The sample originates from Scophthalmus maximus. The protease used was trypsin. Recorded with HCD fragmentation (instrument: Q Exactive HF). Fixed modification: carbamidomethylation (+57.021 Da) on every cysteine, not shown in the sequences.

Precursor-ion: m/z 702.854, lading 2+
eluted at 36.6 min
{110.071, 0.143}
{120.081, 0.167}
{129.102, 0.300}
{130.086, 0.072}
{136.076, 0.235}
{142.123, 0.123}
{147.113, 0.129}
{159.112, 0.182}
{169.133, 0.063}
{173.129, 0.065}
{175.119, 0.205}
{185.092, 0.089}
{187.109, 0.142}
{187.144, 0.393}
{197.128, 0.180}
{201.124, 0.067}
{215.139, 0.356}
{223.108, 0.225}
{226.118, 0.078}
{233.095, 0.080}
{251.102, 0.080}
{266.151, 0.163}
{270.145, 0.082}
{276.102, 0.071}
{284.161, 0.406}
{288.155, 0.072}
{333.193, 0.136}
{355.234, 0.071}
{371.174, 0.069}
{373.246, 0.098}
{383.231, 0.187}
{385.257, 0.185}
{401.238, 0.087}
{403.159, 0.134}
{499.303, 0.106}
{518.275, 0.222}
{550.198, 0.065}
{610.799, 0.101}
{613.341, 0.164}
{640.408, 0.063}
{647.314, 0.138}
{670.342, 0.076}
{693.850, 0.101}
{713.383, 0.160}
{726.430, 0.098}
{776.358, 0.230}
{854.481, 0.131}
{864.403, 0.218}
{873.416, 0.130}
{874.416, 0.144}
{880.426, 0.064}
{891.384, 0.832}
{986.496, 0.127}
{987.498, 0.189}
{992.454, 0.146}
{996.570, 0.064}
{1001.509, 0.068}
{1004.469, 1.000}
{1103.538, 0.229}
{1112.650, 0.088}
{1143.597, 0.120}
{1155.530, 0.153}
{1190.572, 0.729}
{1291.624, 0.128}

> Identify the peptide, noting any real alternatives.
{"LTSVLDEEGQWK": "99%"}

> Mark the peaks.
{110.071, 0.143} ?
{120.081, 0.167} ?
{129.102, 0.300} y1-H2O
{130.086, 0.072} y1-NH3
{136.076, 0.235} ?
{142.123, 0.123} ?
{147.113, 0.129} y1
{159.112, 0.182} internal-SV-CO
{169.133, 0.063} ?
{173.129, 0.065} ?
{175.119, 0.205} ?
{185.092, 0.089} ?
{187.109, 0.142} internal-SV
{187.144, 0.393} a2
{197.128, 0.180} b2-H2O
{201.124, 0.067} ?
{215.139, 0.356} b2
{223.108, 0.225} ?
{226.118, 0.078} ?
{233.095, 0.080} ?
{251.102, 0.080} ?
{266.151, 0.163} ?
{270.145, 0.082} internal-TSV-H2O
{276.102, 0.071} ?
{284.161, 0.406} b3-H2O
{288.155, 0.072} internal-TSV
{333.193, 0.136} y2
{355.234, 0.071} ?
{371.174, 0.069} ?
{373.246, 0.098} a4
{383.231, 0.187} b4-H2O
{385.257, 0.185} ?
{401.238, 0.087} b4
{403.159, 0.134} ?
{499.303, 0.106} ?
{518.275, 0.222} y4
{550.198, 0.065} ?
{610.799, 0.101} ?
{613.341, 0.164} ?
{640.408, 0.063} ?
{647.314, 0.138} y5
{670.342, 0.076} ?
{693.850, 0.101} parent-H2O^2
{713.383, 0.160} ?
{726.430, 0.098} ?
{776.358, 0.230} y6
{854.481, 0.131} ?
{864.403, 0.218} ?
{873.416, 0.130} ?
{874.416, 0.144} ?
{880.426, 0.064} ?
{891.384, 0.832} y7
{986.496, 0.127} ?
{987.498, 0.189} ?
{992.454, 0.146} ?
{996.570, 0.064} ?
{1001.509, 0.068} ?
{1004.469, 1.000} y8
{1103.538, 0.229} y9
{1112.650, 0.088} ?
{1143.597, 0.120} ?
{1155.530, 0.153} ?
{1190.572, 0.729} y10
{1291.624, 0.128} y11

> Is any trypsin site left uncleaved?
No missed cleavages.

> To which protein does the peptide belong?
Cytochrome P450 2F2-like (LOC118315599, A0A8D3CZF8), residues 441 to 452; the same sequence is also encoded elsewhere (other genes: 2).